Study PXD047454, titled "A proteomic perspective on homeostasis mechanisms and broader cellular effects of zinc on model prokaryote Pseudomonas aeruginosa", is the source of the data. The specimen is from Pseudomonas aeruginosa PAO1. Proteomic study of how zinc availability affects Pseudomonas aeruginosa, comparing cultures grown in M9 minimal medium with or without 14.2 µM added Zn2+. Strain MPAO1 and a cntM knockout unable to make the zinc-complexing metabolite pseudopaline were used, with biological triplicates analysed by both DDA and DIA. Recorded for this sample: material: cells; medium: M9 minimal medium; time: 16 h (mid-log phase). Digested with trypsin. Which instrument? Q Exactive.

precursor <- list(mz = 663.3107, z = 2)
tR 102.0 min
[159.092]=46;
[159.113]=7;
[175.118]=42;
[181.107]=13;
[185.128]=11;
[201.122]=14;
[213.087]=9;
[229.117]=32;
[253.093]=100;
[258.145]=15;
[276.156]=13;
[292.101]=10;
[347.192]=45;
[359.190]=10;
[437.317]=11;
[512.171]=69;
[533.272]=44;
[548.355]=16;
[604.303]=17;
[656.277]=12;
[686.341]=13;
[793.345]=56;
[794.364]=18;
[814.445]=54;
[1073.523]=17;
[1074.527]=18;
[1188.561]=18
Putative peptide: HDSGDPLAWAEK
Est. probability: 99%
Modifications: none | Chemical formula: C58H84N16O20 | Explained intensity: 73% | Backbone bonds with an ion: 7 of 11 | Species: Pseudomonas aeruginosa | Precursor neutral mass: 1324.607 Da
Annotated peaks: imm. W = 159.092 | int(LA) = 185.128 | int(DP) = 213.087 | b2 = 253.093 | y2-18 = 258.145 | y2 = 276.156 | y3 = 347.192 | b5 = 512.171 | y4 = 533.272 | y5 = 604.303 | b8 = 793.345 | y7 = 814.445 | y10 = 1073.523 | y10 isotope = 1074.527 | y11 = 1188.561